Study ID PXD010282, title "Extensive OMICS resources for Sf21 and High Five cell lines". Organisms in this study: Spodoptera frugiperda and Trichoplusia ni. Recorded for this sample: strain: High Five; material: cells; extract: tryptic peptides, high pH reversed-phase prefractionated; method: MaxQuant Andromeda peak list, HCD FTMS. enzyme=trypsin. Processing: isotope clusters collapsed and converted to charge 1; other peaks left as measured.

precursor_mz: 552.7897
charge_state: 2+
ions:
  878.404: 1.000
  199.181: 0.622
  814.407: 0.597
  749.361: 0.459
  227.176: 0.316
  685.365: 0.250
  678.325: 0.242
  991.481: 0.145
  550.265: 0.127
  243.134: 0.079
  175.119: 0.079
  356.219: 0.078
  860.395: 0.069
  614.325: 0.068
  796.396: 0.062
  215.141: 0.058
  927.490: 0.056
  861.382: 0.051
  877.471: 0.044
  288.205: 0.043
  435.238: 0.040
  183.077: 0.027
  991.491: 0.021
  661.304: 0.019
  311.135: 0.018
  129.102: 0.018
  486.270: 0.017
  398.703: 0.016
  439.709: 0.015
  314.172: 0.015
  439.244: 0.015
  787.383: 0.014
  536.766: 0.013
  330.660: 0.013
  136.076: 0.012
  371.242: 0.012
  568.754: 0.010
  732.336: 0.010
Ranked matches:
  LLEAQDM[Oxidation]IR, probability 99%
PTMs: oxidation on M7
Elemental formula: C46H81N13O16S
Mass error: +0.3 ppm
Intensity explained: 92%
Cleavages seen: 8 of 8
Specificity: one end was not made by the enzyme
Order taken from the database: none
Annotated peaks: y1 (175.119), a2 (199.181), int. LE-CO (215.141), b2 (227.176), int. LE (243.134), y2 (288.205), int. LEA (314.172), y5-H2O++ (330.660), b3 (356.219), y3-CH4SO (371.242), y3 (435.238), y7++ (439.709), y4-CH4SO (486.270), y4 (550.265), y5-CH4SO (614.325), y5-NH3 (661.304), y5 (678.325), y6-CH4SO (685.365), y6-NH3 (732.336), y6 (749.361), y7-CH4SO (814.407), y7-H2O (860.395), y7-NH3 (861.382), y7 (878.404), y8-CH4SO (927.490), y8 (991.491)